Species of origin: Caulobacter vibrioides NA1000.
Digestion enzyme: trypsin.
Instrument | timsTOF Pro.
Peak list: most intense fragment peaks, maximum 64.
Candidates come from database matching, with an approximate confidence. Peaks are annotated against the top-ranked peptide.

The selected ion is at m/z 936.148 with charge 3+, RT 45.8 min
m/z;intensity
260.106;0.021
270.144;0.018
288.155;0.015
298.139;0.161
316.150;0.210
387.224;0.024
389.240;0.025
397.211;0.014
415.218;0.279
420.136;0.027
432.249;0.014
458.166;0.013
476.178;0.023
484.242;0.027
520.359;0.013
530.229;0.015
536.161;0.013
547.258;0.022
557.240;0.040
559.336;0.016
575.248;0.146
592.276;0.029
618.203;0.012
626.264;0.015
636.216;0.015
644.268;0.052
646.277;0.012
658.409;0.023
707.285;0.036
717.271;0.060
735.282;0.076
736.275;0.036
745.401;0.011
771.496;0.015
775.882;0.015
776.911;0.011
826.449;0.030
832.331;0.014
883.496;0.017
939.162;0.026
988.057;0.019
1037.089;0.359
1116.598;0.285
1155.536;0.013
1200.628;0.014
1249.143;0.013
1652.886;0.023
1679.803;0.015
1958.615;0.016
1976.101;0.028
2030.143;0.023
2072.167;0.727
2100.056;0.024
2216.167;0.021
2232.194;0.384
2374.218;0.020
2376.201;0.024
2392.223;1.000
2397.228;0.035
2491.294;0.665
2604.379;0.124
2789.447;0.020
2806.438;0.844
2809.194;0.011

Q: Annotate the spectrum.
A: 389.240 -> y_3+ | 658.409 -> y_6+ | 771.496 -> y_7+ | 776.911 -> y_14++ | 826.449 -> y_15++ | 988.057 -> y_18++ | 2072.167 -> y_19+ | 2232.194 -> y_20+ | 1116.598 -> y_20++ | 2392.223 -> y_21+ | 2491.294 -> y_22+ | 2604.379 -> y_23+ | 316.150 -> b_3+ | 415.218 -> b_4+ | 575.248 -> b_5+ | 735.282 -> b_6+ | 832.331 -> b_7+ | 2374.218 -> y_21-H2O+ | 298.139 -> b_3-H2O+ | 397.211 -> b_4-H2O+ | 557.240 -> b_5-H2O+ | 717.271 -> b_6-H2O+ | 288.155 -> a_3+ | 387.224 -> a_4+ | 547.258 -> a_5+ | 707.285 -> a_6+ | 2806.438 -> precursor+ | 260.106 -> VC(+57.02) internal | 420.136 -> VC(+57.02)C(+57.02) internal

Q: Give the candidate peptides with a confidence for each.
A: DSIVC(+57.02)C(+57.02)PPLIVSHAEIDELVGIIEK
How sure: very strong, 99%
Other candidates: none